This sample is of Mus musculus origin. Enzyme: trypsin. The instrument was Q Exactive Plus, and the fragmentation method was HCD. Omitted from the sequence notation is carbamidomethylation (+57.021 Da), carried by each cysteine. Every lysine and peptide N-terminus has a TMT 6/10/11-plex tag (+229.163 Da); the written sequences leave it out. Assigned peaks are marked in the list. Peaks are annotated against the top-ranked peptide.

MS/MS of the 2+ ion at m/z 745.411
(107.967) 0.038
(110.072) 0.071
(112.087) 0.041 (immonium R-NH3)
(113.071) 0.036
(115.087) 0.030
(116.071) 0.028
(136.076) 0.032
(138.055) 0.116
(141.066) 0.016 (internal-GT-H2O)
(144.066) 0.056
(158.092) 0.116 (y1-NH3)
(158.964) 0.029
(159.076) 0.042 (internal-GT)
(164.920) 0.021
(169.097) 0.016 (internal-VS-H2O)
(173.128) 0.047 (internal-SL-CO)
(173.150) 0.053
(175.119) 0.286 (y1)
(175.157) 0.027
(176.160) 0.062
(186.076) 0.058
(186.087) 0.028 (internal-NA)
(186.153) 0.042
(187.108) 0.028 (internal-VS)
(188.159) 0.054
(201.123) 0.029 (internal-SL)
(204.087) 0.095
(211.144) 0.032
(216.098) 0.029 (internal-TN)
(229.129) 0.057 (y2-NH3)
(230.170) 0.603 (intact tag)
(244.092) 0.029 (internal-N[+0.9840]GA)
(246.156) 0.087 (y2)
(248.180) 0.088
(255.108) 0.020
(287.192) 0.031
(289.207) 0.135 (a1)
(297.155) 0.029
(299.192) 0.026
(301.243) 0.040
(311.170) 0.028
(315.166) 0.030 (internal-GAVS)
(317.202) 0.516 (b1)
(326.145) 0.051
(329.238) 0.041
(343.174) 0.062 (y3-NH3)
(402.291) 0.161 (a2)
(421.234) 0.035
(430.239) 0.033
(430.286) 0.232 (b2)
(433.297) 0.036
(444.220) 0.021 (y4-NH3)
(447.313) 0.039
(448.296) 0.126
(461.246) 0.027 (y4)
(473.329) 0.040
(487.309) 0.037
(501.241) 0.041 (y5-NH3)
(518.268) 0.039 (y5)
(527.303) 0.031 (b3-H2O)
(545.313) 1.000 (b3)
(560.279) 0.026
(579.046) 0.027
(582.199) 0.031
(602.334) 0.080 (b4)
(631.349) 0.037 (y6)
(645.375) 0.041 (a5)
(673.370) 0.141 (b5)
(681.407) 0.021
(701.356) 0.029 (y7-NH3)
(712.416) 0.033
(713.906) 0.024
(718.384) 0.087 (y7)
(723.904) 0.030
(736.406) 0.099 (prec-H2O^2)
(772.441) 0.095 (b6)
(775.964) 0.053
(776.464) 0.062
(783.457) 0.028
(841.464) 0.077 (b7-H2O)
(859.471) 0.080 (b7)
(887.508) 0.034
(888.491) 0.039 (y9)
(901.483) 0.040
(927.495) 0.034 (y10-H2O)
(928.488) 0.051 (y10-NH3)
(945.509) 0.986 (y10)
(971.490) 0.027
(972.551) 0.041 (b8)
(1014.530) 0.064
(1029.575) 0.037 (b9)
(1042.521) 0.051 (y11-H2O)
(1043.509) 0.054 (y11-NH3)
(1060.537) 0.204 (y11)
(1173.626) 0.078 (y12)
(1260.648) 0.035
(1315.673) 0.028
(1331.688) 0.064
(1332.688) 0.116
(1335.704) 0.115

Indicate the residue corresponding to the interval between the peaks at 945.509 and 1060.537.
Between the peaks lies a gap of 115.028, matching asparagine (N) with deamidation, for which the residue mass is 115.027.

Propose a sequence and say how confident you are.
SLN[+0.9840]GAVSLGTNAR
Assignment confidence: 99%

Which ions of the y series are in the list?
y1, y2, y4, y5, y6, y7, y9, y10, y11 and y12.